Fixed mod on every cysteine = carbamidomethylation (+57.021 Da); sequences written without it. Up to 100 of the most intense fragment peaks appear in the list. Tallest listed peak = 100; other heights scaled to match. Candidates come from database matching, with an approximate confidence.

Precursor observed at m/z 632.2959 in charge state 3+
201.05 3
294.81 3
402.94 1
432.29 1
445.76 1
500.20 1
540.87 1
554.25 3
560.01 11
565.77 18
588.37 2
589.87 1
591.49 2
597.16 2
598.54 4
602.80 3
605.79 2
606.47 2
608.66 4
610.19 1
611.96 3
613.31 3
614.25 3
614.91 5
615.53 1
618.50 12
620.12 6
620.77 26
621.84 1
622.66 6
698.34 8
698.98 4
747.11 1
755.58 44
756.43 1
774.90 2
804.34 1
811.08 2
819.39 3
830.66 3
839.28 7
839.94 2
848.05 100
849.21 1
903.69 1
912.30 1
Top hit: AEGQNCGNFLTDRPSTK
Conf.: 99%
Modifications: only the fixed ones | Matched intensity: 64% | Bonds covered: 6 of 16 | Protein match: Protein SPIRAL1-like 3 (Os12g0502000, Q2QQ99) | Residues: 63-79 | Organism: Oryza sativa
Fragment matches:
294.81  y5^2
618.50  y11^2
698.34  y12^2
755.58  y13^2
819.39  y14^2
848.05  y15^2
565.77  y15^3
201.05  b2
560.01  y15-18^3 or y15-17^3

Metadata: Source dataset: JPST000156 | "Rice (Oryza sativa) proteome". The sample comes from Oryza sativa. The sample: material: undifferentiated cultured cells; extract: tryptic digest; fraction: IEF fraction 4. Proteins were subjected to digestion with trypsin. Instrument: LTQ Orbitrap. Fragment m/z values are accurate only to about 0.5.